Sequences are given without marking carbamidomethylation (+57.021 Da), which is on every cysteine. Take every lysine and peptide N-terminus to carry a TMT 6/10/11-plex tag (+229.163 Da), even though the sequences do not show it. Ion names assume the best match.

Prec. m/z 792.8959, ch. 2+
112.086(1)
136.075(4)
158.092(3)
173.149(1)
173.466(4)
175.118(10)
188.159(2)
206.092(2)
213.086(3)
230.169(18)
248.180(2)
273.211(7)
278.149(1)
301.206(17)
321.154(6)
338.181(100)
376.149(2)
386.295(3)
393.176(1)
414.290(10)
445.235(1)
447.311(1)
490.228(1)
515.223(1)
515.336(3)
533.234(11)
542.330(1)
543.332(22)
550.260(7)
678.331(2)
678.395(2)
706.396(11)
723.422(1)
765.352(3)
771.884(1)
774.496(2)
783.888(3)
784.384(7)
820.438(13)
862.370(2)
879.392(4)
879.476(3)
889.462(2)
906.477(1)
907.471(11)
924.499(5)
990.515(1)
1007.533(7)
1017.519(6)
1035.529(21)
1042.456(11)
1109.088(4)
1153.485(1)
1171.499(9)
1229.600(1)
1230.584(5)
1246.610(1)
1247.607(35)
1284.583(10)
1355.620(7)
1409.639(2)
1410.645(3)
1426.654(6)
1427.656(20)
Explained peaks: 175.118 is y1; 338.181 is y2; 550.260 is y4; 765.352 is y6; 879.392 is y7; 1042.456 is y8; 1171.499 is y9; 1284.583 is y10; 301.206 is b1; 414.290 is b2; 543.332 is b3; 706.396 is b4; 820.438 is b5; 907.471 is b6; 1035.529 is b7; 1247.607 is b9; 158.092 is y1-NH3; 321.154 is y2-NH3; 533.234 is y4-NH3; 862.370 is y7-NH3; 1153.485 is y9-H2O; 889.462 is b6-H2O; 1017.519 is b7-H2O; 1229.600 is b9-H2O; 1230.584 is b9-NH3; 273.211 is a1; 386.295 is a2; 515.336 is a3; 879.476 is a6; 1007.533 is a7; 783.888 is precursor-H2O++; 784.384 is precursor-NH3++; 213.086 is int(PD); 376.149 is int(PDY); 112.086 is imm(R-NH3); 136.075 is imm(Y); 230.169 is tag ion
Putative IDs:
* ALEYNSQPDYR, almost certain
Elemental formula: C67[13C]4H106N17[15N]O23 | Theoretical neutral mass: 1583.7783 Da | Precursor error: -0.6 ppm | Share of listed intensity explained: 83% | Bond coverage: 9 of 10 | Organism: Chaetomium thermophilum

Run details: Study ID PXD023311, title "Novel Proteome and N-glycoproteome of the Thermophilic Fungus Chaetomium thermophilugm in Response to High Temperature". The sample originates from Thermochaetoides thermophila. The peptides result from digestion with trypsin. Which instrument and fragmentation? Q Exactive Plus and HCD.